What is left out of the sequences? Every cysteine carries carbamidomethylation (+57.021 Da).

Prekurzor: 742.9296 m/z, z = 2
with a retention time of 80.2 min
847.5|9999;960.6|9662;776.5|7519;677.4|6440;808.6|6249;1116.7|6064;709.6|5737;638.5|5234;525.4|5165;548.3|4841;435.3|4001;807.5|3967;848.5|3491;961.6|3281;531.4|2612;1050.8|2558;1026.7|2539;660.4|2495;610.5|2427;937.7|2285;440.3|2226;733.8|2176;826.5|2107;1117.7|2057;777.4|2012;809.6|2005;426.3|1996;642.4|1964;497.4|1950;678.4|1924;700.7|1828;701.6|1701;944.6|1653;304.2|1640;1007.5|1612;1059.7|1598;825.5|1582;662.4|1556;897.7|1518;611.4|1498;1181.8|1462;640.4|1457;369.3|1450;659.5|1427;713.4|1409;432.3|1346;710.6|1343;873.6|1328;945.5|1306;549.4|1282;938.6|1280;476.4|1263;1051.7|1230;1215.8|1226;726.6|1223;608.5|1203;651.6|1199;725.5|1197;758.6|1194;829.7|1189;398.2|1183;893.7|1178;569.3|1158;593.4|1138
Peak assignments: 304.2 [y2 +ER] | 435.3 [y3 +M] | 548.3 [y4 +L] | 677.4 [y5 +E] | 776.5 [y6 +V] | 847.5 [y7 +A] | 960.6 [y8 +L] | 1059.7 [y9 +V] | 1116.7 [y10 +G] | 1215.8 [y11 +V] | 608.5 [y11(2+)] | 369.3 [b4] | 426.3 [b5 +G] | 525.4 [b6 +V] | 638.5 [b7 +L] | 709.6 [b8 +A] | 808.6 [b9 +V] | 937.7 [b10 +E] | 1050.8 [b11 +L] | 1181.8 [b12 +M] | 531.4 [y4-NH3] | 660.4 [y5-NH3] | 497.4 [a6] | 610.5 [a7] | 549.4 [y4 M+1] | 678.4 [y5 M+1] | 710.6 [b8 M+1] | 777.4 [y6 M+1] | 809.6 [b9 M+1] | 848.5 [y7 M+1] | 938.6 [b10 M+1] | 961.6 [y8 M+1] | 1051.7 [b11 M+1] | 1117.7 [y10 M+1]
First choice: LGVVGVLAVELMER, 99%
Elemental formula: C66H117N17O19S | Precursor mass error: +0.9 ppm | Explained intensity: 71% | Protein match: N5-carboxyaminoimidazole ribonucleotide synthase (purK, A0A9X5LRX1) | Species: Cutibacterium granulosum

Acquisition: The sample was sourced from Cutibacterium granulosum DSM 20700. The sample was digested using trypsin. Measured on Orbitrap Fusion Lumos (CID). Expect fragment mass errors of up to 0.5 m/z.